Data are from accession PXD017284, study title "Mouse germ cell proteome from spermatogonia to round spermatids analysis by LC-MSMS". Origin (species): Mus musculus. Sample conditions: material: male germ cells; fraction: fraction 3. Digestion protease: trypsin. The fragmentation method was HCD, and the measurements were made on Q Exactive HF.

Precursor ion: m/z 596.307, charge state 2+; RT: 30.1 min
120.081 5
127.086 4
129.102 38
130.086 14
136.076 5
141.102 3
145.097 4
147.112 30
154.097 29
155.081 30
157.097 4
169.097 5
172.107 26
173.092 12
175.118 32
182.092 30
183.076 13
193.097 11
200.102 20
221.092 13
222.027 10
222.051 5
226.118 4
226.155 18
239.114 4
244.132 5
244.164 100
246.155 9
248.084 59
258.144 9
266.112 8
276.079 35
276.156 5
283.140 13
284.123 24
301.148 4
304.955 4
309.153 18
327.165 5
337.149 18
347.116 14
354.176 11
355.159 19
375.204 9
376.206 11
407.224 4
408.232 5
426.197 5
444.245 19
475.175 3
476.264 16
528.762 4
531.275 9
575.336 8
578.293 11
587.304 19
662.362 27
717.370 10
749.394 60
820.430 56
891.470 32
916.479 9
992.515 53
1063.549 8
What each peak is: y1 (175.12), y2 (246.16), y4 (476.26), y5 (575.34), y6 (662.36), y7 (749.39), y7^2+ (375.20), y8 (820.43), y9 (891.47), y10 (992.52), y11 (1063.55), b2 (200.10), b3 (301.15), b2-H2O (182.09), b2-NH3 (183.08), b3-H2O (283.14), b3-NH3 (284.12), b4-H2O (354.18), b4-NH3 (355.16), b5-NH3 (426.20), a2 (172.11), prec-H2O^2+ (587.30), int(AT-CO) (145.10), int(AT-H2O) (155.08), int(AT) (173.09)
Candidates: {"QATAASSVMVAR": "99%"}
Modifications: none | Molecular formula: C48H86N16O17S | Cleavages seen: 10 of 11 | Neutral mass: 1190.599 Da | Order not shown by the fragments: M9-V10